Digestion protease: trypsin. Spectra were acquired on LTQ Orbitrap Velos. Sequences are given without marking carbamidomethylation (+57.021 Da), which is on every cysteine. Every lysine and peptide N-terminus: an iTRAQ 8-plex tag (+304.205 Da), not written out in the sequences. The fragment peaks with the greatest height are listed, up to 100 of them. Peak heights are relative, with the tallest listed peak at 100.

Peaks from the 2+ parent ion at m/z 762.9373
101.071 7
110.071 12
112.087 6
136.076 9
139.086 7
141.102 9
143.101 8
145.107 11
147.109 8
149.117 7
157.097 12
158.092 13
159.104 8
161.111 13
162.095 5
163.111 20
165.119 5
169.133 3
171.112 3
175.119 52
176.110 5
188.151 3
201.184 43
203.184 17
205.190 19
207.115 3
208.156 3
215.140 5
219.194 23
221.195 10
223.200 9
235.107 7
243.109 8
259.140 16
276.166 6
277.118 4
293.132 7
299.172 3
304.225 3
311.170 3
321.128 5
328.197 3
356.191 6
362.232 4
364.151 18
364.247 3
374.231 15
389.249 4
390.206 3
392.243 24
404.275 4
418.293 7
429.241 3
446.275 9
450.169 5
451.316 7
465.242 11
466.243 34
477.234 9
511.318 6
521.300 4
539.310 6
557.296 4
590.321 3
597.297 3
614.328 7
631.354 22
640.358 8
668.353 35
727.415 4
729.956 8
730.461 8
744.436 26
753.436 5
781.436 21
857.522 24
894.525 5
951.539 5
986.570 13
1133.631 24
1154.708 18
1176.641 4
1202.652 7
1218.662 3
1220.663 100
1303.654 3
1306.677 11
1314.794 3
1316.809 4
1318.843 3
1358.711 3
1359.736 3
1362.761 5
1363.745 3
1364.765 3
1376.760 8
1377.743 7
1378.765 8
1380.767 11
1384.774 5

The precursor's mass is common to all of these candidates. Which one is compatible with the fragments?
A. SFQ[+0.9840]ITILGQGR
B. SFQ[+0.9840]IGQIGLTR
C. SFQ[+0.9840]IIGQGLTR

SFQ[+0.9840]IIGQGLTR, option C. Compare the matched b and y ions: 9 for A, 12 for B and 15 for C.

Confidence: 99%
Peak labels: imm(Q) = 101.071 | imm(R-NH3) = 112.087 | y1-NH3+ = 158.092 | y1+ = 175.119 | internal-GQG = 243.109 | y2-NH3+ = 259.140 | y2+ = 276.166 | internal-IGQ = 299.172 | internal-IGQG = 356.191 | a1+ = 364.247 | y3+ = 389.249 | b1+ = 392.243 | y4-NH3+ = 429.241 | y4+ = 446.275 | a2+ = 511.318 | b2-H2O+ = 521.300 | b2+ = 539.310 | y5-NH3+ = 557.296 | y6-NH3+ = 614.328 | y6+ = 631.354 | a3+ = 640.358 | b3+ = 668.353 | y7-NH3+ = 727.415 | y7+ = 744.436 | b4+ = 781.436 | y8+ = 857.522 | b5+ = 894.525 | b6+ = 951.539 | y9+ = 986.570 | y10+ = 1133.631